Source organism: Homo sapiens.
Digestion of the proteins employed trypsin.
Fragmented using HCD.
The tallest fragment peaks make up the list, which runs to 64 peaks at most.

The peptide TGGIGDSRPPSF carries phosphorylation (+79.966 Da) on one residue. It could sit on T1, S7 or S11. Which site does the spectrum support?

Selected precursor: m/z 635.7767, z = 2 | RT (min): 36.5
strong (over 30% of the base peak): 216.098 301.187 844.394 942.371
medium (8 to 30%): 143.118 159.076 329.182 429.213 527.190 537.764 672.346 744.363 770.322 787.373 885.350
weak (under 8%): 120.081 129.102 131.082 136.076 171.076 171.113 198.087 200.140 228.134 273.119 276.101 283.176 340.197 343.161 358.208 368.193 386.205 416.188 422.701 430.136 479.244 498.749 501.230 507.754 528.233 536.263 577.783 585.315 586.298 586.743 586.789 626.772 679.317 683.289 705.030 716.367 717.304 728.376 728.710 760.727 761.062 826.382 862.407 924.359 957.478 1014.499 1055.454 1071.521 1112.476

Ion(s) y4 at 527.190, y5 at 683.289 and b8 at 744.363: match for S11, no match for S7. Ion evidence (b3 at 216.098, y6 at 770.322 and y8 at 942.371) fits S11, not T1. The peptide is TGGIGDSRPPS[+79.9663]F; the site is S11.

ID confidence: 99%
Annotated peaks: y3 (430.136), y4 (527.190), y5 (683.289), y6 (770.322), y7 (885.350), y8 (942.371), y9 (1055.454), y9++ (528.233), y10 (1112.476), b2 (159.076), b3 (216.098), b4 (329.182), b5 (386.205), b6 (501.230), b8 (744.363), y4-H3PO4 (429.213), y5-H3PO4 (585.315), y6-H3PO4 (672.346), y7-H3PO4 (787.373), y8-H3PO4 (844.394), y8-H2O (924.359), y8-H3PO4++ (422.701), y9-H3PO4 (957.478), y9-H3PO4++ (479.244), y10-H3PO4 (1014.499), y10-H3PO4++ (507.754), y11-H3PO4 (1071.521), y11-H3PO4++ (536.263), b3-H2O (198.087), b5-H2O (368.193), a2 (131.082), a4 (301.187), a5 (358.208), a8 (716.367), precursor-H3PO4++ (586.789), precursor-H2O++ (626.772), internal GI-CO (143.118), internal GI (171.113), internal GGI (228.134), internal GIGD (343.161), internal GDSR (416.188), Imm-F (120.081)